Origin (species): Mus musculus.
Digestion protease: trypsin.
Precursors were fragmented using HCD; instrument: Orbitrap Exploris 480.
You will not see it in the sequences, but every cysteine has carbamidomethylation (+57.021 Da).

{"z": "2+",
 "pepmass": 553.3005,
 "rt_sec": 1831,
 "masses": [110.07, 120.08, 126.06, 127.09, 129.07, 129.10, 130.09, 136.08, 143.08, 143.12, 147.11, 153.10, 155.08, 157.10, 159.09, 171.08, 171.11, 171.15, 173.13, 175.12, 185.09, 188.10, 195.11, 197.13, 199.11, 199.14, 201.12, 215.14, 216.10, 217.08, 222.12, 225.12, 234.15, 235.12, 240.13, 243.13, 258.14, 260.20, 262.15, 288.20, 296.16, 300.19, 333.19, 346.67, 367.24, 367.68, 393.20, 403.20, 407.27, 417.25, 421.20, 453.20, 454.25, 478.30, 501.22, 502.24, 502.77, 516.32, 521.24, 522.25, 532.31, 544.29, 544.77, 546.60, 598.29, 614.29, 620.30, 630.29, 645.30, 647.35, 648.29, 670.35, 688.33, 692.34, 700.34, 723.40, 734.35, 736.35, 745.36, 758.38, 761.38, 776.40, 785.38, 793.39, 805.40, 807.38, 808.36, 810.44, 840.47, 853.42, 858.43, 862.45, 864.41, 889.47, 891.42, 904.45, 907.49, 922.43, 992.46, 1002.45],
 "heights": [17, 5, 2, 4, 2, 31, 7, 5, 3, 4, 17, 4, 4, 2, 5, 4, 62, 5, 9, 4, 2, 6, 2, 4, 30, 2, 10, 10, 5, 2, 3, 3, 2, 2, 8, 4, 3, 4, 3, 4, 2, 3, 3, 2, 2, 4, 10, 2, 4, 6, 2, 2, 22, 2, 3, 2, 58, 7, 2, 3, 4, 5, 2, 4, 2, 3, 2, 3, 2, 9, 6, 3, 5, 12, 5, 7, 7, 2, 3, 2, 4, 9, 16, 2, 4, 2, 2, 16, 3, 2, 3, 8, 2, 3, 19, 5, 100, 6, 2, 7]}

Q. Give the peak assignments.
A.
120.08: immonium F
129.10: y1-H2O
130.09: y1-NH3
143.08: internal AA
147.11: y1
157.10: internal PS-CO
171.11: a2
185.09: internal PS
195.11: internal PP
199.11: b2
260.20: y2
296.16: b3
407.27: y3
454.25: y9 2+
478.30: y4
502.77: y10 2+
544.29: precursor-H2O 2+
723.40: y7
810.44: y8
907.49: y9

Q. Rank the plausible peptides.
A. TPPSSSAAFLK (0.99)
Looks chimeric with: NTDEMVELR (2+, m/z 553.76): y1 175.12, b2 216.10, y2 288.20, y3 417.25, y4 516.32, y5 647.35, y6 776.40, y7 891.42